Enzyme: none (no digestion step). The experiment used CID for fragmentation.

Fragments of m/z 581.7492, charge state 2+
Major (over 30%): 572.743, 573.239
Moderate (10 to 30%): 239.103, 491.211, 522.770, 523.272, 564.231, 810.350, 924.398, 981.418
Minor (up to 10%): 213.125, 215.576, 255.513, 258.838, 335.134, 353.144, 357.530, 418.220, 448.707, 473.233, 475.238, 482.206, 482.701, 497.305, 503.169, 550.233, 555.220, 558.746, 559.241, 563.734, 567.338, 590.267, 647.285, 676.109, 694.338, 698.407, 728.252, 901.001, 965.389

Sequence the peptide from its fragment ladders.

The precursor ion (m/z 581.7492, charge 2+) has a neutral mass of 1161.484 Da.

y-ion ladder, read starting at the C-terminus, from H2O plus a proton (19.018):
y2 239.103: +220.085 = a gap that could be G + Y
y3 353.144: +114.041 = N
y5 573.239: +220.095 = a gap that could be G + Y
Intact peptide (MH+) less the final y ion: 589.25 = a gap, not read here

b series read N-terminus first; origin at a proton (1.007):
b? 418.220: +417.213 = a gap, not read here
b? 475.238: +57.018 = G
b? 590.267: +115.029 = D
b? 647.285: +57.018 = G
b? 810.350: +163.065 = Y
b? 924.398: +114.048 = N
b? 981.418: +57.020 = G
From the final b ion to the full peptide (MH+, water subtracted): 163.06 = Y

Sequence with mass gaps: [gap 417.213]GDGYNGY.

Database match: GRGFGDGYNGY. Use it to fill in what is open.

Gap 417.213 -> GRGF (417.212)
The peptide's calculated mass is 1161.484 Da.

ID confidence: confident, 99%
Matched peaks: 573.239 = y5, 572.743 = precursor-H2O++, 924.398 = b9, 810.350 = b8, 491.211 = b10++, 239.103 = y2, 981.418 = b10, 482.701 = b10-NH3++, 590.267 = b6, 482.206 = b10-H2O++, 647.285 = b7, 353.144 = y3, 418.220 = b4, 728.252 = y7-NH3, 475.238 = b5, 335.134 = y3-H2O